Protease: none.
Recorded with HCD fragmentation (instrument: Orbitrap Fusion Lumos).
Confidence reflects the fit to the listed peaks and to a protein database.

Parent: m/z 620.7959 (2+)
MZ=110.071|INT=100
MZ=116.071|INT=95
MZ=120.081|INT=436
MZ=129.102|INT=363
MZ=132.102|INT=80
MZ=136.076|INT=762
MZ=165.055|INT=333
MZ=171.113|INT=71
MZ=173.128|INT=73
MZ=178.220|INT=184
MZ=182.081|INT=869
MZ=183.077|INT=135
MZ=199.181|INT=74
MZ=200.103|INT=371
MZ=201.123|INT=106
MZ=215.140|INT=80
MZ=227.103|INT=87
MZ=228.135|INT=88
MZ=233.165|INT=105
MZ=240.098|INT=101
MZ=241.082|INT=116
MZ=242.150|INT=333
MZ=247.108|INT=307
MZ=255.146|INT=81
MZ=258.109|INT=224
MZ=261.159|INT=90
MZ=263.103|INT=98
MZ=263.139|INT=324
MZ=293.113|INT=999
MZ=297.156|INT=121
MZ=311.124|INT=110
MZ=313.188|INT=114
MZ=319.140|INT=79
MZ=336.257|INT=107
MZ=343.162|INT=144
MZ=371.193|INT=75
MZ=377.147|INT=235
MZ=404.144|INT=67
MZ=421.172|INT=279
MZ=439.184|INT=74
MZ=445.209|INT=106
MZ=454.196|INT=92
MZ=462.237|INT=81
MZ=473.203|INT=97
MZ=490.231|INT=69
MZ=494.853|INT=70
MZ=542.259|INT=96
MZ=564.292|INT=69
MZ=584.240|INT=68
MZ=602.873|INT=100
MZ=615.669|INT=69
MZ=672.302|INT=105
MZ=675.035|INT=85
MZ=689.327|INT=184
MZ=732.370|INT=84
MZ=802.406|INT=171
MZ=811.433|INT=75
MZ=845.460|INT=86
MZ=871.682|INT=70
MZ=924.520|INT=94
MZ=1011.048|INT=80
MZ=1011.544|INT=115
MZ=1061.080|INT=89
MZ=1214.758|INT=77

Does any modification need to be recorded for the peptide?
None.

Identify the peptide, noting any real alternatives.
AQLNDFLQEY
Certainty: very high, 99%

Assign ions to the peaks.
182.081 y1 | 311.124 y2 | 439.184 y3 | 200.103 b2 | 313.188 b3 | 542.259 b5 | 689.327 b6 | 802.406 b7 | 293.113 y2-H2O | 421.172 y3-H2O | 183.077 b2-NH3 | 672.302 b6-NH3 | 228.135 internal-LN | 233.165 internal-FL-CO | 240.098 internal-QE-H2O | 242.150 internal-QL | 258.109 internal-QE | 261.159 internal-FL | 263.103 internal-DF | 343.162 internal-LND | 371.193 internal-LQE | 377.147 internal-NDF | 490.231 internal-LNDF | 120.081 immonium F | 136.076 immonium Y